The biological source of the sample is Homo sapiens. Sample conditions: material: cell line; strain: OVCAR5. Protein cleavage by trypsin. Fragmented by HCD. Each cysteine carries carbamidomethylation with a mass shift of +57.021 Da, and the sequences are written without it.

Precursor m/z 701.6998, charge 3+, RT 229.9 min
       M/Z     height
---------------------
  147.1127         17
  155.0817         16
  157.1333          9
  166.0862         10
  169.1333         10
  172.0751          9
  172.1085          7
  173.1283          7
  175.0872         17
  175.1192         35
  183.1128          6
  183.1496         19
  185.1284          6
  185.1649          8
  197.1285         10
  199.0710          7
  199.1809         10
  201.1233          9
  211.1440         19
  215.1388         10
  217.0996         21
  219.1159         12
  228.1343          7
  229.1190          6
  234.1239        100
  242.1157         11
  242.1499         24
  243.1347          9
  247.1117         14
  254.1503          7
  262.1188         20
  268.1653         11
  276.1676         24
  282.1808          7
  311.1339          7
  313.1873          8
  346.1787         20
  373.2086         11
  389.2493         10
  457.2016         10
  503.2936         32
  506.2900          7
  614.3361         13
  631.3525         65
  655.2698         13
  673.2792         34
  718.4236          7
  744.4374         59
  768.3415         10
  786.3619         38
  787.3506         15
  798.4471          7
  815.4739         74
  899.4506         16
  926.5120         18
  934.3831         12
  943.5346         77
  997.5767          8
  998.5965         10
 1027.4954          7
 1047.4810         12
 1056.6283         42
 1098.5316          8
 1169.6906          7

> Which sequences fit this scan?
NFPGSSQSEIIQAIQNLTR, 0.99

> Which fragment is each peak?
175.1192 is y1, 276.1676 is y2, 389.2493 is y3, 503.2936 is y4, 631.3525 is y5, 744.4374 is y6, 815.4739 is y7, 943.5346 is y8, 1056.6283 is y9, 1169.6906 is y10, 262.1188 is b2, 934.3831 is b9, 1047.4810 is b10, 798.4471 is y7-NH3, 926.5120 is y8-NH3, 234.1239 is a2, 155.0817 is int. PG, 157.1333 is int. AI-CO, 185.1284 is int. AI, 197.1285 is int. LT-H2O, 215.1388 is int. LT, 228.1343 is int. NL, 242.1157 is int. PGS, 242.1499 is int. IQ, 243.1347 is int. EI, 313.1873 is int. IQA, 457.2016 is int. PGSSQ

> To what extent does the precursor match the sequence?
Theoretical m/z = 701.6992, thus error = +0.9 ppm.